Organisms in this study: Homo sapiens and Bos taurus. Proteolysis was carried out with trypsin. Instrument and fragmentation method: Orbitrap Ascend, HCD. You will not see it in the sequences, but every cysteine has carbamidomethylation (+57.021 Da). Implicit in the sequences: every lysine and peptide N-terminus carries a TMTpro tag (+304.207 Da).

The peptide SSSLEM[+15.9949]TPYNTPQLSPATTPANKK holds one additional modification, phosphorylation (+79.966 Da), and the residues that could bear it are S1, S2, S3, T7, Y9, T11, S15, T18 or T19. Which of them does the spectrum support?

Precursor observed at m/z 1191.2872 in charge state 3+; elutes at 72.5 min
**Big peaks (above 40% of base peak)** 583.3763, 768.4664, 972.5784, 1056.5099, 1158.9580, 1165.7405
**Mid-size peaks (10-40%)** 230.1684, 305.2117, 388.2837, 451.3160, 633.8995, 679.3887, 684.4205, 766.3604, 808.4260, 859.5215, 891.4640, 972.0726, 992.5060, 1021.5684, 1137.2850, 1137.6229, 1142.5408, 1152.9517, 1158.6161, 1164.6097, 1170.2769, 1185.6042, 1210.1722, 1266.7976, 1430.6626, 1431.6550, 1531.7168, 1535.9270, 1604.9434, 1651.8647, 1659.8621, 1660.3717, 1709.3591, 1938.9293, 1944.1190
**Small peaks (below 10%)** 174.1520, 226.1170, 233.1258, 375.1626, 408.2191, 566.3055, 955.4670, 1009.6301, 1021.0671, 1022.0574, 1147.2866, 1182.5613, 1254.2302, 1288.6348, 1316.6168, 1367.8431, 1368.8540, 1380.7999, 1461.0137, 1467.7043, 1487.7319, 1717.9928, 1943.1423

S15 carries the modification: SSSLEM[+15.9949]TPYNTPQLS[+79.9663]PATTPANKK. S15, not T18, is consistent with y7^2 at 684.4205, y9^2 at 768.4664 and y9 at 1535.9270. Ion(s) y13^2 at 1021.0671 and b11 at 1531.7168: match for S15, no match for T11. The site that agrees with y9^2 at 768.4664, y6 at 1266.7976 and y9 at 1535.9270 is S15 and not T19.

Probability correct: 0.99
Assignments:
ion	m/z
y9^2	768.4664
y5	1165.7405
b7	1056.5099
y13-98^2+i	972.5784
y5^2	583.3763
y13-98^2	972.0726
b5	808.4260
y1	451.3160
p-98^3	1158.6161
b11	1531.7168
intact tag	305.2117
y9	1535.9270
y6	1266.7976
y6^2	633.8995
b4	679.3887
y13^2+i	1021.5684
b6-64	891.4640
b15-98	1938.9293
y7^2	684.4205
y11-98^2	859.5215
p-17^3	1185.6042
y10-98	1604.9434
b10+i	1431.6550
b10	1430.6626
PYN internal	375.1626
a9	1288.6348
y13^2	1021.0671
b6	955.4670
y13-98	1943.1423
b3	566.3055
y7+i	1368.8540
b9	1316.6168
PQ internal	226.1170
y7	1367.8431